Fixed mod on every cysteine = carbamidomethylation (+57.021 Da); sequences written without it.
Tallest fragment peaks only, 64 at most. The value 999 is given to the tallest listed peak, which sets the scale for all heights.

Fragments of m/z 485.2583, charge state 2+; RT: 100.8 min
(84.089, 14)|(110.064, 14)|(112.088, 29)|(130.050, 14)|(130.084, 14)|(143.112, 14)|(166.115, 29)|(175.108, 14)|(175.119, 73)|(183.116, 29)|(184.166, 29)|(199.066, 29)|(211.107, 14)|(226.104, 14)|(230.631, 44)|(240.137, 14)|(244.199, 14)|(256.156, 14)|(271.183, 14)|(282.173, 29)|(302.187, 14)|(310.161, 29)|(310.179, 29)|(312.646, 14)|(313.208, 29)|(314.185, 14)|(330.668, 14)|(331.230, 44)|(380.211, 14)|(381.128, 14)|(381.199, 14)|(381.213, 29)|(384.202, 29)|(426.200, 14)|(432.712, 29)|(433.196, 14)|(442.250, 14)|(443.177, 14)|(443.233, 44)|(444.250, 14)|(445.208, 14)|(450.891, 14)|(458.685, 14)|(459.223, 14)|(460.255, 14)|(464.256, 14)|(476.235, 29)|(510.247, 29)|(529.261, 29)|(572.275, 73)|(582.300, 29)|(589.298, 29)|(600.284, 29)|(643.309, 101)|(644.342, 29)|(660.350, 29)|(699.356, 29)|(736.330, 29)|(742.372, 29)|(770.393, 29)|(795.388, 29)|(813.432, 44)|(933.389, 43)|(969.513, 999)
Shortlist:
* [Gln->pyro-Glu]-QVVAEERR | 0.99
Molecular formula: C40H68N14O14
Precursor error: -2.0 ppm
Bond coverage: 6 of 7
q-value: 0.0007
From protein: Zinc protease PqqE (pqqE, O25656)
Protein positions: 153-160
Taxon: Helicobacter pylori
Fragment annotation:
| m/z | ion |
|---|---|
| 112.088 | R-NH3 immonium |
| 175.119 | y1 |
| 183.116 | a2 |
| 211.107 | b2 |
| 282.173 | a3 |
| 310.179 | b3 |
| 313.208 | y2-H2O |
| 314.185 | y2-NH3 |
| 330.668 | y5++ |
| 331.230 | y2 |
| 380.211 | y6++ |
| 381.213 | b4 |
| 442.250 | y3-H2O |
| 443.233 | y3-NH3 |
| 460.255 | y3 |
| 476.235 | precursor-H2O++ |
| 510.247 | b5 |
| 572.275 | y4-NH3 |
| 589.298 | y4 |
| 643.309 | y5-NH3 |
| 660.350 | y5 |
| 742.372 | y6-NH3 |
| 795.388 | b7 |
| 969.513 | precursor |

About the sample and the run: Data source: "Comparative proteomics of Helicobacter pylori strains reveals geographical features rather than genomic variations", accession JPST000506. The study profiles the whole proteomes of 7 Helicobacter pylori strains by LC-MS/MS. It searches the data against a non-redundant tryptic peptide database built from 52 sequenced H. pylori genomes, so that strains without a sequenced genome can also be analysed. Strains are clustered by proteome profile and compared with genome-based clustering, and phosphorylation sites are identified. Experimental condition: organism: Helicobacter pylori. Proteolysis was carried out with trypsin.